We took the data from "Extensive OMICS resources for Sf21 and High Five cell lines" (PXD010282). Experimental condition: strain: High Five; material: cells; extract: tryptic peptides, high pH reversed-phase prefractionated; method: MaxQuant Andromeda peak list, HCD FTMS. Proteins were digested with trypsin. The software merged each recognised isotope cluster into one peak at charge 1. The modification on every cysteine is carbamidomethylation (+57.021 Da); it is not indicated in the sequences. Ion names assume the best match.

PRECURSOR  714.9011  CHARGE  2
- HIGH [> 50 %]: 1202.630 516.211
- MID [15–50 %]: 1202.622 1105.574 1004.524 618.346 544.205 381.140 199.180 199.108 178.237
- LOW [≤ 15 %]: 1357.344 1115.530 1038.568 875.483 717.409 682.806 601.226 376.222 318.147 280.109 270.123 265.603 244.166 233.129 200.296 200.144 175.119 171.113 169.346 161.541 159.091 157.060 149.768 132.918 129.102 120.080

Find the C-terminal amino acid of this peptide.
Residue: lysine (K).

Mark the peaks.
m/z 376.222: y4
m/z 618.346: y6 +IE
m/z 717.409: y7 +V
m/z 875.483: y9 +SA
m/z 1004.524: y10 +E
m/z 1105.574: y11 +T
m/z 1202.630: y12 +P
m/z 129.102: y1-H2O
m/z 199.180: a2

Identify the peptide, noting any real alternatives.
#1 LIPTESAVIEATGK, 99%